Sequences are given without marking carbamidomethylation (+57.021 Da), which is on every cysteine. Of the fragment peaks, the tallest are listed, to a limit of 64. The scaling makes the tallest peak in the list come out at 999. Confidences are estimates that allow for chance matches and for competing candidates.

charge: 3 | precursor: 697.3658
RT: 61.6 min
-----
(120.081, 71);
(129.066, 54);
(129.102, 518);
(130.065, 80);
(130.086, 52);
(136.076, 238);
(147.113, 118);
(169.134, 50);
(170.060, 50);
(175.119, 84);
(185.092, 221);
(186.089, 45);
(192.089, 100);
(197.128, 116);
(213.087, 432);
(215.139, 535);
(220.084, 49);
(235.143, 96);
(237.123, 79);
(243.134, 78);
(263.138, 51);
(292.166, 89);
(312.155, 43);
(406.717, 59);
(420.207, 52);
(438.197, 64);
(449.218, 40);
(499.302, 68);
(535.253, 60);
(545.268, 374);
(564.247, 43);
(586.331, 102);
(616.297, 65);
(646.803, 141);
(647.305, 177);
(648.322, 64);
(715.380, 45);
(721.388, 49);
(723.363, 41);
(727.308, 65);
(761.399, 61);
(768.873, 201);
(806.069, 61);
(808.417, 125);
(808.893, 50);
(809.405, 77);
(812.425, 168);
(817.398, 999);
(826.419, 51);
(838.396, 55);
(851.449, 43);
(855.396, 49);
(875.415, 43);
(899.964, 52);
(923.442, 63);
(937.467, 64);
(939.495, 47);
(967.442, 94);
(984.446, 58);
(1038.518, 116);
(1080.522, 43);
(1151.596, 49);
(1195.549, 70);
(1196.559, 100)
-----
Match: YKPPPNELLTESTQTLMK - highly likely
PTMs: none; Elemental formula: C93H152N22O30S; Error: -0.5 ppm; Bond coverage: 9 of 17; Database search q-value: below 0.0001; Observed mass: 2089.076 Da
Fragment matches:
147.113  y1
721.388  y6
808.417  y7
937.467  y8
1038.518  y9
1151.596  y10
851.449  y15^2
899.964  y16^2
292.166  b2
826.419  b7
939.495  b8
129.102  y1-H2O
130.086  y1-NH3
136.076  imm Y

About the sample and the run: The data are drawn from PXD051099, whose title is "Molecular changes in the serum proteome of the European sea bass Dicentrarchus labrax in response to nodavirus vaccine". Sample organism: Dicentrarchus labrax. Sample details: material: blood serum. The digest was prepared with trypsin. Data were collected on Orbitrap Exploris 480.